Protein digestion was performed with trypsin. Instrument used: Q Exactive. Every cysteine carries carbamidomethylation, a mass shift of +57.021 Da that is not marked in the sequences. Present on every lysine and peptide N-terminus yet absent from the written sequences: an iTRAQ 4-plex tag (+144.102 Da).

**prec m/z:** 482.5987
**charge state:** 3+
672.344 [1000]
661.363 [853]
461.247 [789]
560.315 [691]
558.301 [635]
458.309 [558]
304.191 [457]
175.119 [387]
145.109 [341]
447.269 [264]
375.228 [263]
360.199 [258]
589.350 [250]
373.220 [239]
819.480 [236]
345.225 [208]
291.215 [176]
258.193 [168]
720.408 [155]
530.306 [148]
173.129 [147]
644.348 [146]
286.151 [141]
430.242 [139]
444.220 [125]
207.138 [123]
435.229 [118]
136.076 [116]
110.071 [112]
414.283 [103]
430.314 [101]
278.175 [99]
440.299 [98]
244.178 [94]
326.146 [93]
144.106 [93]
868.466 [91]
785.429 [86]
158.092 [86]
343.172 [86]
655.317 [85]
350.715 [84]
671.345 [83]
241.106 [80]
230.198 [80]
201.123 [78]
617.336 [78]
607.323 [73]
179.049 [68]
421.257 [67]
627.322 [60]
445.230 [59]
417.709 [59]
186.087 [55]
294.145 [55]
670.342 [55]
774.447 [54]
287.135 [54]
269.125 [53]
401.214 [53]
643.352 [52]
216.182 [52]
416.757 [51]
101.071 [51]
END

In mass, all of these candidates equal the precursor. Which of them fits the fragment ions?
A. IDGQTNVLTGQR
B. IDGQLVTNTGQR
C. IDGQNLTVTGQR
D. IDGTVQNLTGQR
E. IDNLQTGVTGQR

Answer C: IDGQNLTVTGQR. Matched ions (b and y): 7 for A, 7 for B, 12 for C, 6 for D and 7 for E.

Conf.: 0.99
Identified fragments: 175.119 [y1], 360.199 [y3], 461.247 [y4], 560.315 [y5], 661.363 [y6], 774.447 [y7], 258.193 [b1], 373.220 [b2], 430.242 [b3], 558.301 [b4], 672.344 [b5], 785.429 [b6], 158.092 [y1-NH3], 286.151 [y2-NH3], 343.172 [y3-NH3], 444.220 [y4-NH3], 643.352 [y6-H2O], 655.317 [b5-NH3], 868.466 [b7-H2O], 230.198 [a1], 345.225 [a2], 530.306 [a4], 644.348 [a5], 173.129 [internal TV-CO], 186.087 [internal GQ], 201.123 [internal TV], 269.125 [internal TGQ-H2O], 287.135 [internal TGQ], 101.071 [Q immonium], 145.109 [cleaved tag]